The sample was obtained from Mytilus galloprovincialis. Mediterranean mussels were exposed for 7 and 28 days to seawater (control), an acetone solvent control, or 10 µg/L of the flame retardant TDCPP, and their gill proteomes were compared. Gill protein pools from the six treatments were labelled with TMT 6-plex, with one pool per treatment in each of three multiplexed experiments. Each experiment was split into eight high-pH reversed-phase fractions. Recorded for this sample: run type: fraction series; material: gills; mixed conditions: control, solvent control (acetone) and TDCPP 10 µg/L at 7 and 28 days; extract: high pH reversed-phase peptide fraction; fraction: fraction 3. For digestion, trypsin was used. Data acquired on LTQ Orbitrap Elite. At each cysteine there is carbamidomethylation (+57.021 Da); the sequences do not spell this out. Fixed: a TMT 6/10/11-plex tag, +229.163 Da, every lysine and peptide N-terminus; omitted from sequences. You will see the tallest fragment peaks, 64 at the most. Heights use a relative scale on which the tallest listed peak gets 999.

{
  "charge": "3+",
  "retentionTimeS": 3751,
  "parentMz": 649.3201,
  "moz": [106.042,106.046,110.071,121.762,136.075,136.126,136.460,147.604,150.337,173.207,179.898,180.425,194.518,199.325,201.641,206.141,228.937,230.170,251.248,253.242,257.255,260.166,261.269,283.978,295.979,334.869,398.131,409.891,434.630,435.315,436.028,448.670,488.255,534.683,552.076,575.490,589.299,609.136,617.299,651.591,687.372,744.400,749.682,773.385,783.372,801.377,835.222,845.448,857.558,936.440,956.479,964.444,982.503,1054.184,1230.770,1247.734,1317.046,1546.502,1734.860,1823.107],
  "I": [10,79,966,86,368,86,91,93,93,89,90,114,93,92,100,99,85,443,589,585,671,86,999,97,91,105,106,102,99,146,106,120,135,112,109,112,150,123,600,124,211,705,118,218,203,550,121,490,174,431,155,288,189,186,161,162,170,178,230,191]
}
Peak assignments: 687.372: y7, 744.400: y8, 845.448: y9, 982.503: y10, 488.255: b2, 617.299: b3, 801.377: b5, 964.444: b6, 783.372: b5-H2O, 589.299: a3, 773.385: a5, 110.071: H immonium, 136.075: Y immonium, 230.170: intact tag
Best hit: EEEPSYHTGPIGASSR [highly likely, 90%]
Calculated monoisotopic mass: 1944.9380 Da; Precursor error: +0.2 ppm; Explained intensity: 41%; Bonds covered: 7 of 15; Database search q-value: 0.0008; Order not shown by the fragments: E1-E2, P4-S5, P10-R16